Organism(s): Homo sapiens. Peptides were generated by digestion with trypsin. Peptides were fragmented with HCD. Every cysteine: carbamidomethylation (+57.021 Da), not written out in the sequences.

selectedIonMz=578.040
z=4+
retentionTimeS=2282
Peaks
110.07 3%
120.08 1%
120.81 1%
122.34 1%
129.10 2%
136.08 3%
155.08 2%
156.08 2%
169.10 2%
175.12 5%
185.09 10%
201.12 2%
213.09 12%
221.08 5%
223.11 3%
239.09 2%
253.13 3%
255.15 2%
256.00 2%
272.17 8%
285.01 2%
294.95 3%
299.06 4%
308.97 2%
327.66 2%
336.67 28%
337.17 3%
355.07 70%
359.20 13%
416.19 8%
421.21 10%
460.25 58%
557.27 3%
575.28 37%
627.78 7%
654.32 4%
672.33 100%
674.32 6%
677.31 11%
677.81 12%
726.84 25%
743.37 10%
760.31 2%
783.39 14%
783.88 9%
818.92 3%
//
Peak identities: 175.12: y1 +R, 272.17: y2 +P, 359.20: y3 +S, 460.25: y4 +T, 575.28: y5 +D, 672.33: y6 +P, 336.67: y6(2+), 743.37: y7 +A, 627.78: b12(2+), 677.31: b13(2+) +V, 726.84: b14(2+) +V, 783.39: b15(2+) +I, 255.15: y2-NH3, 557.27: y5-H2O, 654.32: y6-H2O, 327.66: y6-H2O(2+), 169.10: AP internal, 185.09: SP internal, 213.09: PD internal, 110.07: immonium H, 136.08: immonium Y, 677.81: b13(2+) M+1
Top hit: SGYHQSASEHGLVVIAPDTSPR selected as M+1
Assignment confidence: fairly confident, 90%
Explained intensity: 71%
Cleavages seen: 10 of 21
Protein: S-formylglutathione hydrolase (ESD, P10768)
Residues: 65-86
Taxon: Homo sapiens
Measured neutral mass: 2308.131 Da (M+1 peak)
Residues the ladder does not order: S1-L12